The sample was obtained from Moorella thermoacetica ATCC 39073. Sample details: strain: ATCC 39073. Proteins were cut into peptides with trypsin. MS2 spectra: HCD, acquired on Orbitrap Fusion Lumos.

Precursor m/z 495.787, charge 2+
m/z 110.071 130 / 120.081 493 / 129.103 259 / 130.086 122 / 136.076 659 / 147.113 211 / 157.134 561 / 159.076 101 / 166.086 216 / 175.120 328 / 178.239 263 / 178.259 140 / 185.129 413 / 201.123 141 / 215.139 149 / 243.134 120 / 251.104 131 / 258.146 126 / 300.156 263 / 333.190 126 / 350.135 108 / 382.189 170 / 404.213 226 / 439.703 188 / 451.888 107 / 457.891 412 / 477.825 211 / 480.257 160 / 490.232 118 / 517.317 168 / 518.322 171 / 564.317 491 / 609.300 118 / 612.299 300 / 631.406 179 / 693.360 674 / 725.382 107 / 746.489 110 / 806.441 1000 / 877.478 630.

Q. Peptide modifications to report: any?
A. The answer is no.

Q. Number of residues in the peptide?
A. 8 amino acid residues.

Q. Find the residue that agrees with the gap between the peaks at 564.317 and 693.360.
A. Measured gap 129.043 versus residue mass 129.043: a match to glutamate (E).

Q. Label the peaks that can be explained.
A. 175.120 [y1 +R], 564.317 [y4 +EIF], 693.360 [y5 +E], 806.441 [y6 +L], 877.478 [y7 +A], 185.129 [b2 +LA], 157.134 [a2], 215.139 [internal-LE-CO], 243.134 [internal-LE], 120.081 [imm. F]

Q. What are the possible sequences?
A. LALEEIFR
Confidence: near certain, 99%

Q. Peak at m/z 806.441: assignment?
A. Ion y6 is the peak at m/z 806.441: the last 6 residues (LEEIFR), charge 1+.